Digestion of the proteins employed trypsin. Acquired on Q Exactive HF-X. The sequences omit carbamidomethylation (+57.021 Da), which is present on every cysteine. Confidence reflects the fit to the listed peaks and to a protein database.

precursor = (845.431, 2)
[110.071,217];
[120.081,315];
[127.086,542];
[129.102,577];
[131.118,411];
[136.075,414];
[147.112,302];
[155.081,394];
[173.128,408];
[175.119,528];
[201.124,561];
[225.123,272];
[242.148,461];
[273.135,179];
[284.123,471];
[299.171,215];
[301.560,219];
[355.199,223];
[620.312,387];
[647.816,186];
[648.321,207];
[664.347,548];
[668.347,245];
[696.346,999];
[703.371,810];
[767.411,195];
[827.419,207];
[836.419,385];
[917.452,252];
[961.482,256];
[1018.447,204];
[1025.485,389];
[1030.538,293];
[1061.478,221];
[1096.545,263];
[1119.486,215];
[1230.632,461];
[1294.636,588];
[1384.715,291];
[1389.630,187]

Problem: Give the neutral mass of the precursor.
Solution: Applying (m/z − 1.00728) × 2 yields 1688.847 Da.

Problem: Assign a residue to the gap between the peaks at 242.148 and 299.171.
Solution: gap=57.023; residue=glycine (G); residue mass=57.021

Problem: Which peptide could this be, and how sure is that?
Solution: LQGPPTAEEVNFM(+15.99)LK [0.99]

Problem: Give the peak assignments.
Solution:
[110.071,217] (n/a);
[120.081,315] (Imm-F);
[127.086,542] (n/a);
[129.102,577] (y1-H2O);
[131.118,411] (n/a);
[136.075,414] (n/a);
[147.112,302] (y1);
[155.081,394] (n/a);
[173.128,408] (n/a);
[175.119,528] (n/a);
[201.124,561] (n/a);
[225.123,272] (b2-NH3);
[242.148,461] (b2);
[273.135,179] (n/a);
[284.123,471] (n/a);
[299.171,215] (b3);
[301.560,219] (n/a);
[355.199,223] (n/a);
[620.312,387] (n/a);
[647.816,186] (y11 2+);
[648.321,207] (y11 2+ iso1);
[664.347,548] (y12-CH4SO 2+);
[668.347,245] (y5);
[696.346,999] (y12 2+);
[703.371,810] (n/a);
[767.411,195] (y6);
[827.419,207] (n/a);
[836.419,385] (p-H2O 2+);
[917.452,252] (n/a);
[961.482,256] (n/a);
[1018.447,204] (n/a);
[1025.485,389] (y8);
[1030.538,293] (n/a);
[1061.478,221] (n/a);
[1096.545,263] (y9);
[1119.486,215] (n/a);
[1230.632,461] (y11-CH4SO);
[1294.636,588] (y11);
[1384.715,291] (y13-CH4SO);
[1389.630,187] (n/a)

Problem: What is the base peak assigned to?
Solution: m/z 696.346 represents y12 2+, namely the last 12 residues (PPTAEEVNFMLK), charge 2+.

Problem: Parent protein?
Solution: Glycerol-3-phosphate dehydrogenase [NAD(+)] (DPMN_078479, A0A9D4BQ97, Dreissena polymorpha), residues 298 to 312.